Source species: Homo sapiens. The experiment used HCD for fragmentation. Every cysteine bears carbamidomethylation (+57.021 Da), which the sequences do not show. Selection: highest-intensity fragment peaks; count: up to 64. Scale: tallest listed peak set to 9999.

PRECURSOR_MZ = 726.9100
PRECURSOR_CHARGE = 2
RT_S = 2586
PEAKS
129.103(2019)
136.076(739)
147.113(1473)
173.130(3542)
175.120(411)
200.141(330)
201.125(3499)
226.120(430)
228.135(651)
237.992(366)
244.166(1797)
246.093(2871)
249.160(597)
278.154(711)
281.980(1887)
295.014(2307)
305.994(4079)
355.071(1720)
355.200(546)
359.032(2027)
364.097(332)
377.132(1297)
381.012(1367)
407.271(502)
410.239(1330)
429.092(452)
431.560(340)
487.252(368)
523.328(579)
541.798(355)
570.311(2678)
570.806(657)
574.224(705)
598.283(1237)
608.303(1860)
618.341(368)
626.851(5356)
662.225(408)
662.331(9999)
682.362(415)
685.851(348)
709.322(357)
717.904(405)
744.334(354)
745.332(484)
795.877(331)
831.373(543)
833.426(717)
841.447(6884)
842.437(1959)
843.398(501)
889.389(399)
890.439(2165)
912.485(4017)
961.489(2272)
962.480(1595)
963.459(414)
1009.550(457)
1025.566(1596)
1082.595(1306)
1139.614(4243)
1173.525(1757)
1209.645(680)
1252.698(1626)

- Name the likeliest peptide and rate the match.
  SILGGLAPEKDQPK
Match confidence: secure

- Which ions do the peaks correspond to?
  129.103: y1-H2O+
147.113: y1+
173.130: a2+
201.125: b2+
226.120: internal-QP
228.135: internal-LGG
244.166: y2+
355.200: y3-NH3+
410.239: b5-H2O+
487.252: y4+
523.328: b6-H2O+
541.798: y10++
570.311: y11++
598.283: internal-PEKDQ
618.341: y12-NH3++
626.851: y12++
717.904: parent-H2O++
841.447: y7+
912.485: y8+
1025.566: y9+
1082.595: y10+
1139.614: y11+
1209.645: b12+
1252.698: y12+

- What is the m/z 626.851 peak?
  Ion y12++ is the peak at m/z 626.851: the last 12 residues (LGGLAPEKDQPK), charge 2+.

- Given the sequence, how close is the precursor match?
  By calculation the m/z is 726.9065, which means an error of +4.9 ppm.

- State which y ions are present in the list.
  y1, y2, y4, y7, y8, y9, y10, y11 and y12.